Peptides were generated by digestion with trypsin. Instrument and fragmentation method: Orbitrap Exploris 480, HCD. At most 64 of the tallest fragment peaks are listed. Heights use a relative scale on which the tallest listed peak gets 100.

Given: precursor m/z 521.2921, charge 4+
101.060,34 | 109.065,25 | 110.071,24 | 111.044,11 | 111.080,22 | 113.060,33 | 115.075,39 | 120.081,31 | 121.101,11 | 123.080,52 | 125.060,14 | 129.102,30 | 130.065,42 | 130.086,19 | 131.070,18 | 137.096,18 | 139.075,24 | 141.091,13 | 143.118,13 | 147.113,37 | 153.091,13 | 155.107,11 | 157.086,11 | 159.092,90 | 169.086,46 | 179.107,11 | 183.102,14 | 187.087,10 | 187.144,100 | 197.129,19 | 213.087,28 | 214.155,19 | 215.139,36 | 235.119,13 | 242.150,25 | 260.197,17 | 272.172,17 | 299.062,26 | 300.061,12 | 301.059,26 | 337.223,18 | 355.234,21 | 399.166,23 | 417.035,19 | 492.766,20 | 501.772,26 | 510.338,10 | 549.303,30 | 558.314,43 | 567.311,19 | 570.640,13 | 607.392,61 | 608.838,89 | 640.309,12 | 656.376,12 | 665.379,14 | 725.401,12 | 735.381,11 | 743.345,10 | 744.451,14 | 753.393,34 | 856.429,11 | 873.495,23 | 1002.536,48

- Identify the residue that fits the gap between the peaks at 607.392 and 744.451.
  The spacing of 137.059 matches histidine (H), whose residue mass is 137.059.

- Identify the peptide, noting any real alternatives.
  #1 QILPDWLTIEEHPHLLK | 99%

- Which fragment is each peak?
  187.144  y3++
159.092  imm(W)
608.838  y10++
607.392  y5
1002.536  y8
558.314  y9++
147.113  y1
215.139  int. LT
753.393  b6
549.303  b5-H2O
129.102  y1-H2O
213.087  int. PD
501.772  y8++
242.150  b2
110.071  imm(H)
399.166  int. PDW
873.495  y7
355.234  b3
492.766  y8-H2O++
197.129  int. LT-H2O
567.311  b5
130.086  y1-NH3
214.155  a2
337.223  b3-H2O
260.197  y2
744.451  y6
665.379  y11++
235.119  int. HP
725.401  a6
656.376  y11-H2O++
735.381  b6-H2O
510.338  y4

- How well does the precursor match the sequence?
  Referenced to the computed m/z of 521.2900, the error is +4.0 ppm.

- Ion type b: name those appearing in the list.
  b2, b3, b5 and b6.

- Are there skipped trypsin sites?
  Count: 0.

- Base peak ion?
  Peak m/z 187.144 -> y3++: the last 3 residues (LLK), charge 2+.